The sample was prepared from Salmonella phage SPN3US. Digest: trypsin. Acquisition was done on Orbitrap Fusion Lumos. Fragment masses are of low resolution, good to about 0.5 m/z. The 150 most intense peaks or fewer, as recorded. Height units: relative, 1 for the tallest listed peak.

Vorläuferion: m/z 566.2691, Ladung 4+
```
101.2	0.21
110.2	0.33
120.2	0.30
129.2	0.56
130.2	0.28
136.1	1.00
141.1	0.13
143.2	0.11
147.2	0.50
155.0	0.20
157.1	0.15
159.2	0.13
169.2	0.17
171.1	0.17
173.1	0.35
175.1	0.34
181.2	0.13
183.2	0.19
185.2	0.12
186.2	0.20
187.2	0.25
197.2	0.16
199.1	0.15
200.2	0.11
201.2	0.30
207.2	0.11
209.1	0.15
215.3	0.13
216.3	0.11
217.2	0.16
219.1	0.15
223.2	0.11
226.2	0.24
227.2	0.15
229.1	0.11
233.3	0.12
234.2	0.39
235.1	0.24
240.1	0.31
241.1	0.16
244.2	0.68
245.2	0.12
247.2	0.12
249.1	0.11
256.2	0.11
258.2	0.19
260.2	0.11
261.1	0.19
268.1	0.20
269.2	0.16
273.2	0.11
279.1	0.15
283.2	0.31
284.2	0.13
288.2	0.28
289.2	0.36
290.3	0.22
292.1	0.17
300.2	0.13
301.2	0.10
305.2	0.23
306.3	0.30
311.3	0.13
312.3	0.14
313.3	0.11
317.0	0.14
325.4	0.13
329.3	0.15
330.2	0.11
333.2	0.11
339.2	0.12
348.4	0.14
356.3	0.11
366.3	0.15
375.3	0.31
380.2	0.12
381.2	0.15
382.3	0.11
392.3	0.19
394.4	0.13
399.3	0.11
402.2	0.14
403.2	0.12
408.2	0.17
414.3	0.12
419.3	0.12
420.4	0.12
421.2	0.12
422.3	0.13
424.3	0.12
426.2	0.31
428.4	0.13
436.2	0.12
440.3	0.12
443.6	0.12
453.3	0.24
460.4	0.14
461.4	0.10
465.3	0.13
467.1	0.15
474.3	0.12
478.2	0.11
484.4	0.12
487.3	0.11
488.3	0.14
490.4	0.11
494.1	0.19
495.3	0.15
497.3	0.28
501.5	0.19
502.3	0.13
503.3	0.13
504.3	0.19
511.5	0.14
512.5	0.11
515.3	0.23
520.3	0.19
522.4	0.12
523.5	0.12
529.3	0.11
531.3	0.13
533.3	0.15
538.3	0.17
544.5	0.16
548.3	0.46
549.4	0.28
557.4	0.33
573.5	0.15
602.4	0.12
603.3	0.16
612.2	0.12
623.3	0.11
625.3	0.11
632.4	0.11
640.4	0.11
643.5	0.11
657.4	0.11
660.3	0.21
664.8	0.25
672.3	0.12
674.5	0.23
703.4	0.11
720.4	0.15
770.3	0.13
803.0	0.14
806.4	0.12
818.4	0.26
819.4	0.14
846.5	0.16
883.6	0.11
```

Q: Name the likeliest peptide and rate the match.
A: EKGEAYQQPGQYEEIHMPK
Estimated confidence: 0.95
Close rivals: none close

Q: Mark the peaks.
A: 136.1: immonium Y, 244.2: y2, 129.2: y1-H2O, 147.2: y1, 110.2: immonium H, 426.2: b4-H2O, 240.1: b2-H2O, 375.3: y3, 515.3: b5, 258.2: b2 or b5 2+, 806.4: b7, 625.3: y5

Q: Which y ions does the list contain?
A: y1, y2, y3 and y5.

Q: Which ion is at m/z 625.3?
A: Ion: y5. m/z: 625.3. Corresponds to the last 5 residues (IHMPK), charge 1+.